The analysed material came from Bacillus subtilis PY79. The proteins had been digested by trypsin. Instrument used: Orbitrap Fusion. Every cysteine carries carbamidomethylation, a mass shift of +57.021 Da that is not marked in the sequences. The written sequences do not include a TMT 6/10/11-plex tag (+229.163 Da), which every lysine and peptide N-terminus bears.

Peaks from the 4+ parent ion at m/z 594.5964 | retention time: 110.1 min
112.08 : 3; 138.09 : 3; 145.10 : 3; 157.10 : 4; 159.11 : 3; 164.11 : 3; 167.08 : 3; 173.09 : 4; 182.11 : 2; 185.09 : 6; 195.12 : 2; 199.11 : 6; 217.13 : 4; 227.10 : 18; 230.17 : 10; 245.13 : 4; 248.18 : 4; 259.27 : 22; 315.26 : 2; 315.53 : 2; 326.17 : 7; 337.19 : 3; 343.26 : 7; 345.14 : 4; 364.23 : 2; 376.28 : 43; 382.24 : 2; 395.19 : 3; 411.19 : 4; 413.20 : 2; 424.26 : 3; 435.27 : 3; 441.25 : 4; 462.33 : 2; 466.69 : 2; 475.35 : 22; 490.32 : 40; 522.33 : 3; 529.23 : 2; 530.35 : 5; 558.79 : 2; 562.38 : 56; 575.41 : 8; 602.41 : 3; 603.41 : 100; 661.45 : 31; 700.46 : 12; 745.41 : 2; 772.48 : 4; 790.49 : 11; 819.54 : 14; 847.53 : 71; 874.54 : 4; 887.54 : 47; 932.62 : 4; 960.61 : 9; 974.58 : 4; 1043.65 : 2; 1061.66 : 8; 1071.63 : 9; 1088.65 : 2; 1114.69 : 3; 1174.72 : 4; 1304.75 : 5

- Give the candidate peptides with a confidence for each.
  LFIPFITAGDPSPEVSVK
How sure: 99%
Also possible: none

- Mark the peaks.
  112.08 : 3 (n/a); 138.09 : 3 (n/a); 145.10 : 3 (internal TA-CO); 157.10 : 4 (internal PS-CO); 159.11 : 3 (n/a); 164.11 : 3 (n/a); 167.08 : 3 (internal PS-H2O); 173.09 : 4 (internal TA); 182.11 : 2 (n/a); 185.09 : 6 (internal PS); 195.12 : 2 (n/a); 199.11 : 6 (internal PE-CO); 217.13 : 4 (internal PF-CO); 227.10 : 18 (internal PE); 230.17 : 10 (tag ion); 245.13 : 4 (internal PF); 248.18 : 4 (n/a); 259.27 : 22 (n/a); 315.26 : 2 (a1); 315.53 : 2 (n/a); 326.17 : 7 (internal PEV); 337.19 : 3 (n/a); 343.26 : 7 (b1); 345.14 : 4 (internal TAGD); 364.23 : 2 (n/a); 376.28 : 43 (y1); 382.24 : 2 (n/a); 395.19 : 3 (n/a); 411.19 : 4 (internal PSPE); 413.20 : 2 (internal SPEV); 424.26 : 3 (n/a); 435.27 : 3 (y6-H2O²⁺); 441.25 : 4 (n/a); 462.33 : 2 (a2); 466.69 : 2 (n/a); 475.35 : 22 (y2); 490.32 : 40 (b2); 522.33 : 3 (n/a); 529.23 : 2 (n/a); 530.35 : 5 (n/a); 558.79 : 2 (n/a); 562.38 : 56 (y3); 575.41 : 8 (a3); 602.41 : 3 (n/a); 603.41 : 100 (b3); 661.45 : 31 (y4); 700.46 : 12 (b4); 745.41 : 2 (n/a); 772.48 : 4 (y5-H2O); 790.49 : 11 (y5); 819.54 : 14 (a5); 847.53 : 71 (b5); 874.54 : 4 (n/a); 887.54 : 47 (y6); 932.62 : 4 (a6); 960.61 : 9 (b6); 974.58 : 4 (y7); 1043.65 : 2 (b7-H2O); 1061.66 : 8 (b7); 1071.63 : 9 (y8); 1088.65 : 2 (n/a); 1114.69 : 3 (b8-H2O); 1174.72 : 4 (n/a); 1304.75 : 5 (b10)

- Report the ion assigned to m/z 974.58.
  The m/z 974.58 peak is y7, meaning the last 7 residues (SPEVSVK), charge 1+.

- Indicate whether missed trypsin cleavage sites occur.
  No missed cleavages.

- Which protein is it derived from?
  Tryptophan synthase alpha chain (trpA, A3F3G4), residues 12 to 29.

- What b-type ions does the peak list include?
  b1, b2, b3, b4, b5, b6, b7 and b10.